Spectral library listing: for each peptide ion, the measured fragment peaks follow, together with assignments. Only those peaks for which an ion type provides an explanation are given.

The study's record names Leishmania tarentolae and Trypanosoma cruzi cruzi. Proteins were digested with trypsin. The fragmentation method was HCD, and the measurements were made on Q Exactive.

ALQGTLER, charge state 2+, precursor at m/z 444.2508
74.061 <3> [imm(T)]
84.045 <17> [imm(E-H2O)]
86.097 <86> [imm(L/I)]
101.071 <49> [imm(Q)]
102.056 <1> [imm(E)]
157.134 <100> [a2]
158.093 <2> [y1-NH3]
175.119 <24> [y1]
185.129 <26> [b2]
186.088 <3> [int. QG]
187.144 <1> [int. TL-CO]
215.139 <1> [int. TL]
242.150 <6> [int. LQ]
286.151 <2> [y2-H2O]
287.135 <5> [y2-NH3]
304.162 <15> [y2]
313.187 <2> [b3]
343.186 <13> [y6-H2O++]
352.191 <1> [y6++]
400.219 <1> [y3-NH3]
417.245 <6> [y3]
518.293 <8> [y4]
557.306 <3> [y5-H2O]
558.291 <1> [y5-NH3]
575.315 <50> [y5]
685.362 <5> [y6-H2O]
686.352 <12> [y6-NH3]
703.374 <35> [y6]
Probability correct: 0.99

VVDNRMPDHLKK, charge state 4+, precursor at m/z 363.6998
104.053 <8> [imm(M)]
110.072 <53> [imm(H)]
112.088 <3> [imm(R-NH3)]
129.103 <100> [y1-H2O]
130.087 <34> [y1-NH3]
147.113 <31> [y1]
171.150 <44> [a2]
199.144 <9> [b2]
257.198 <7> [y2-H2O]
258.182 <3> [y2-NH3]
263.178 <4> [y4++]
275.209 <17> [y2]
386.179 <14> [int. DNR]
388.291 <12> [y3]
463.229 <4> [int. PDHL]
485.246 <6> [int. VDNR]
517.221 <6> [int. DNRM]
525.352 <9> [y4]
627.320 <3> [y10++]
737.434 <4> [y6]
Probability correct: 0.99

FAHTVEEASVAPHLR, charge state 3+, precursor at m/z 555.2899
120.081 <11> [imm(F)]
141.102 <3> [int. AP-CO]
143.118 <3> [int. VA-CO]
159.113 <9> [int. SV-CO]
169.097 <2> [int. AP]
171.112 <2> [int. VA]
173.128 <6> [int. TV-CO]
175.119 <13> [y1]
187.107 <6> [int. SV]
191.118 <4> [a2]
201.124 <5> [int. TV]
209.103 <2> [int. AH]
213.135 <2> [y3++]
229.118 <2> [int. VE]
235.119 <9> [int. PH]
239.112 <4> [int. HT]
240.134 <2> [int. ASV-H2O]
241.082 <3> [int. EE-H2O]
251.150 <2> [int. HL]
258.145 <3> [int. ASV]
259.092 <3> [int. EE]
261.660 <6> [y4++]
288.203 <7> [y2]
297.179 <3> [y5++]
356.171 <11> [b3]
408.234 <3> [y3-NH3]
425.261 <13> [y3]
439.208 <3> [b4-H2O]
457.219 <6> [b4]
467.224 <2> [int. HTVE]
505.289 <5> [y4-NH3]
522.315 <100> [y4]
538.277 <7> [b5-H2O]
576.329 <3> [y5-NH3]
593.352 <51> [y5]
685.331 <10> [b6]
692.421 <19> [y6]
779.453 <19> [y7]
796.358 <3> [b7-H2O]
814.372 <14> [b7]
850.495 <7> [y8]
867.404 <3> [b8-H2O]
885.410 <12> [b8]
954.431 <22> [b9-H2O]
972.443 <12> [b9]
1053.503 <4> [b10-H2O]
1108.580 <2> [y10]
Probability correct: 0.99

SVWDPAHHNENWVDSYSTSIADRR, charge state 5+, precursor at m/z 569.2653
223.108 <9> [int. SY-CO]
251.102 <3> [int. SY]
302.113 <14> [int. WD]
306.156 <3> [int. PAH]
313.210 <4> [y2-H2O]
314.192 <3> [y2-NH3]
331.220 <29> [y2]
359.204 <4> [y6++]
409.728 <6> [y7++]
453.244 <26> [y8++]
488.216 <5> [b4]
500.258 <6> [y4-NH3]
534.777 <15> [y9++]
557.258 <3> [int. PAHHN]
578.292 <43> [y10++]
587.261 <4> [b10++]
626.801 <11> [y11-H2O++]
635.272 <3> [b11-H2O++]
635.806 <100> [y11++]
644.277 <32> [b11++]
685.340 <18> [y12++]
700.381 <4> [y6-NH3]
729.669 <4> [y18+++]
737.319 <12> [b12++]
778.378 <4> [y13++]
785.703 <6> [y20+++]
786.035 <10> [y20+++ iso1]
835.394 <3> [y14++]
844.360 <3> [b14++]
888.457 <6> [y8-NH3]
956.947 <3> [y16++]
1025.474 <3> [y17++]
1287.546 <7> [b11]
Probability correct: 0.99